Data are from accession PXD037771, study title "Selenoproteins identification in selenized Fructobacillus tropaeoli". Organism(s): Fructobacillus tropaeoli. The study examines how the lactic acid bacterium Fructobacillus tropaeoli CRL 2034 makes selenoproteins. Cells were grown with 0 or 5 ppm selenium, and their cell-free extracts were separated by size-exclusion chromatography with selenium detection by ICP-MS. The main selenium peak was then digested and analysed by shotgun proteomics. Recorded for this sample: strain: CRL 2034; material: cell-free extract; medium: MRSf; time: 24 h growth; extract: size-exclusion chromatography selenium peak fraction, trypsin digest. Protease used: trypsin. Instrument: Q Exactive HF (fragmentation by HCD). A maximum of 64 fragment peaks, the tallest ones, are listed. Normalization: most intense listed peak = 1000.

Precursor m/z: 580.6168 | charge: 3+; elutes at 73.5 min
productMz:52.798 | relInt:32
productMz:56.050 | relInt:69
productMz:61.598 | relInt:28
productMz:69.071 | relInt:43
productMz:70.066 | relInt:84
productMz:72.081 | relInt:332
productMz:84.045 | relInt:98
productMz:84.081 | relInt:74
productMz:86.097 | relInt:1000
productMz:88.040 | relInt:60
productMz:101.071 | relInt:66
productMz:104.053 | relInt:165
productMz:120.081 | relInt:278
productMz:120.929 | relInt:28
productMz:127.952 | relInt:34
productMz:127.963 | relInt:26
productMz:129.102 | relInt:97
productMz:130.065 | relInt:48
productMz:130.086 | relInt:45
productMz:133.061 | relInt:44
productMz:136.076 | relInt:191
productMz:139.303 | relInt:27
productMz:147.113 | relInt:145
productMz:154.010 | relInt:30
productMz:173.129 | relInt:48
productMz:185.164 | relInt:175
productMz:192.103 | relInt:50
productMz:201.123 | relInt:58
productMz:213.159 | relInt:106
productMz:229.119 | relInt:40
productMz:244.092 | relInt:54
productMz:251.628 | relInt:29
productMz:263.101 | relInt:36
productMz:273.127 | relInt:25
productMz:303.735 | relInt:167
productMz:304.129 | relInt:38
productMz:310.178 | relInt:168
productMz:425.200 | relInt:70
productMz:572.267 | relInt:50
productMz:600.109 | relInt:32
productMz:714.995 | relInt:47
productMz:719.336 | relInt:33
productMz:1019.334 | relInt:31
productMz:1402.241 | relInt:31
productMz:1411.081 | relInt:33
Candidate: VLYTGMIDQFFDYK (fairly confident)
Mods: none | Calculated monoisotopic mass: 1738.8276 Da | Precursor mass error: +0.5 ppm | Bonds covered: 6 of 13 | From protein: UDP-galactopyranose mutase (Glf) (R53137_KAKDMLNK_00475, A0ABM9MQX2) | Taxon: Fructobacillus tropaeoli | Order taken from the database: V1-L2, Y3-Q9
Matched peaks: 72.081 -> Imm-V | 84.045 -> Imm-Q-NH3 | 84.081 -> Imm-K-NH3 | 86.097 -> Imm-L/I | 88.040 -> Imm-D | 101.071 -> Imm-Q | 104.053 -> Imm-M | 120.081 -> Imm-F | 129.102 -> y1-H2O | 130.086 -> y1-NH3 | 136.076 -> Imm-Y | 147.113 -> y1 | 185.164 -> a2 | 201.123 -> int ID-CO | 213.159 -> b2 | 229.119 -> int ID | 244.092 -> int DQ | 263.101 -> int FD | 310.178 -> y2 | 425.200 -> y3 | 572.267 -> y4 | 719.336 -> y5